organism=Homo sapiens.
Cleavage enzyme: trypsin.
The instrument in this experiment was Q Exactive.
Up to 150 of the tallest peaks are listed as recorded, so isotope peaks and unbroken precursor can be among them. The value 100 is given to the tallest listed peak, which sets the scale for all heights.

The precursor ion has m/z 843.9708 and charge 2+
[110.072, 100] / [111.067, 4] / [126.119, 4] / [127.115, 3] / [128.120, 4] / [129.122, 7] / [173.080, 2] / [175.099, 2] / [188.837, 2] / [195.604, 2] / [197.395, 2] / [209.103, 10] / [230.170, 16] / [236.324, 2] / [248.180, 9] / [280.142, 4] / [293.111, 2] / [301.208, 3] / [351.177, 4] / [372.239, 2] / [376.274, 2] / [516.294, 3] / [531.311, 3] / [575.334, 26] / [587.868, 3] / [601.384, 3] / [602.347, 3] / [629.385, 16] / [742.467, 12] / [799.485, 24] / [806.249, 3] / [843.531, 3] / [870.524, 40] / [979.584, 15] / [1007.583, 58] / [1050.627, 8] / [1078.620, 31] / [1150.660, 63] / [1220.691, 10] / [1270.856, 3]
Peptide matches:
1. (tmt)-ASAGLLGAHAAAITAY 99%
Modifications: a TMT 6/10/11-plex tag on the N-terminus
Molecular formula: C73[13C]4H124N19[15N]O22
Calculated mass: 1685.9304 Da
Share of listed intensity explained: 75%
Peptide ends: one end was not made by the enzyme
Residues the ladder does not order: S2-G4, I13-Y16
Ions assigned:
- 110.072: imm. H
- 126.119: reporter ion
- 209.103: internal AH
- 230.170: whole tag
- 280.142: internal AHA
- 301.208: b1
- 351.177: internal AHAA
- 516.294: b4
- 575.334: b11 2+
- 601.384: a5
- 629.385: b5
- 742.467: b6
- 799.485: b7
- 870.524: b8
- 979.584: a9
- 1007.583: b9
- 1050.627: a10
- 1078.620: b10
- 1220.691: b12